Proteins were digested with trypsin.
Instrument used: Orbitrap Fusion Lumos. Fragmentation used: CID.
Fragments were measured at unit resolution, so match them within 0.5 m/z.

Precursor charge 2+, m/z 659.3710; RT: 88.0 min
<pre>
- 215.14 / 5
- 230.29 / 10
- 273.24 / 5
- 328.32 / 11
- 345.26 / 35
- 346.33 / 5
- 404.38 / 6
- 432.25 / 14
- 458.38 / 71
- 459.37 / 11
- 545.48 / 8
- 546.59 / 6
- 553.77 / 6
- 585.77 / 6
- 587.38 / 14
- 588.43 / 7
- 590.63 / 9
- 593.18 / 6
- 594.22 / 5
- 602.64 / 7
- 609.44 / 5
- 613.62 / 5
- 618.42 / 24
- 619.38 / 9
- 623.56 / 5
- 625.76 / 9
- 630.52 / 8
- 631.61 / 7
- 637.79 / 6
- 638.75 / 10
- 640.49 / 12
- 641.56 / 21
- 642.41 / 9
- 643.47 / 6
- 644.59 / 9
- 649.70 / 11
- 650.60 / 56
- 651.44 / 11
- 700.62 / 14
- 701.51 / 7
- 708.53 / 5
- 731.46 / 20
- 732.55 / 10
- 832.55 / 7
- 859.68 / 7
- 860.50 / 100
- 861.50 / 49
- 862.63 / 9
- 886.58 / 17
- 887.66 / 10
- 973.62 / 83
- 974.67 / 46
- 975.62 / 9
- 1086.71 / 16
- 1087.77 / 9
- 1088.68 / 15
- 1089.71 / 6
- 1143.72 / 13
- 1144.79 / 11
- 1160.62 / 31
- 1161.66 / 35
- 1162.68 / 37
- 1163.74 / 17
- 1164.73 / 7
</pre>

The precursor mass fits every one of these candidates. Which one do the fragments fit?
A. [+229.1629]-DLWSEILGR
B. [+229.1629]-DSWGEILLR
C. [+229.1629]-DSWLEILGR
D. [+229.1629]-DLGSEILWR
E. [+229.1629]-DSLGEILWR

Candidate C. b and y ions matched to peaks: 9 for A, 8 for B, 12 for C, 8 for D and 9 for E.

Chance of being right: 99%
Fragment annotation:
- b5, 860.50
- y8, 973.62
- y4, 458.38
- prec-H2O^2+, 650.60
- b5 isotope, 861.50
- y8 isotope, 974.67
- y3 or b1, 345.26
- b3, 618.42
- b4, 731.46
- y7, 886.58
- b7, 1086.71
- b2, 432.25
- y5, 587.38
- y6, 700.62
- b8, 1143.72
- y3-NH3, 328.32
- b8 isotope, 1144.79
- y4 isotope, 459.37
- b4 isotope, 732.55
- y7 isotope, 887.66
- b3 isotope, 619.38
- b7 isotope, 1087.77
- a5, 832.55
- y6 isotope, 701.51
- a2, 404.38
- y2-NH3, 215.14